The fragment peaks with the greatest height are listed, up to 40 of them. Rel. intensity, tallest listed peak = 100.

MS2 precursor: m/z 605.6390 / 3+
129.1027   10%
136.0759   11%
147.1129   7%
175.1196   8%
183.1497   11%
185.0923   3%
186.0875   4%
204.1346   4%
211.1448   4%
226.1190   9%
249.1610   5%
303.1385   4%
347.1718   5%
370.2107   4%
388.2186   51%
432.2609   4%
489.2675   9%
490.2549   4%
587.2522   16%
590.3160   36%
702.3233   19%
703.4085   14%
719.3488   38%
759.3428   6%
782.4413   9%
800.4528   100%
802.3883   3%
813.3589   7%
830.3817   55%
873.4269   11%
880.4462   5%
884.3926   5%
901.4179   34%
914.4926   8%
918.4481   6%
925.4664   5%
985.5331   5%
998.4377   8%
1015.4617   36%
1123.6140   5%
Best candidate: AFRDDPQANPLTTPSGK
Estimated confidence: 0.99
Modified residues: none | Calculated mass: 1813.8959 Da | Precursor mass error: -0.4 ppm | Share of listed intensity explained: 81% | Neutral mass: 1813.895 Da
Assigned peaks: y8 (800.4528); b7 (830.3817); y4 (388.2186); b9 (1015.4617); y6 (590.3160); b8 (901.4179); b6 (702.3233); b5-H2O (587.2522); int PL-CO (183.1497); a8 (873.4269); y1-H2O (129.1027); y8-H2O (782.4413); y5 (489.2675); int PQ (226.1190); b9-NH3 (998.4377); y9 (914.4926); b7-NH3 (813.3589); y1 (147.1129); y10 (985.5331); b8-NH3 (884.3926); b5^2 (303.1385); int PL (211.1448); y2 (204.1346); y4-H2O (370.2107); int AN (186.0875); a7 (802.3883); int PS (185.0923)

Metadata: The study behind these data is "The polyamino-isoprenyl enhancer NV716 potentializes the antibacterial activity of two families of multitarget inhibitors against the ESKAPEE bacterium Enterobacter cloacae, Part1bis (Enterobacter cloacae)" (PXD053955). The sample was taken from Enterobacter cloacae. The sample: strain: ATCC 23355; material: cell lysate; extract: streptavidin enrichment of click-labelled proteins. Protease used: trypsin. Instrument | Q Exactive Plus. Peaks come from MaxQuant's processed lists, in which most multiply charged fragments are given as 1+.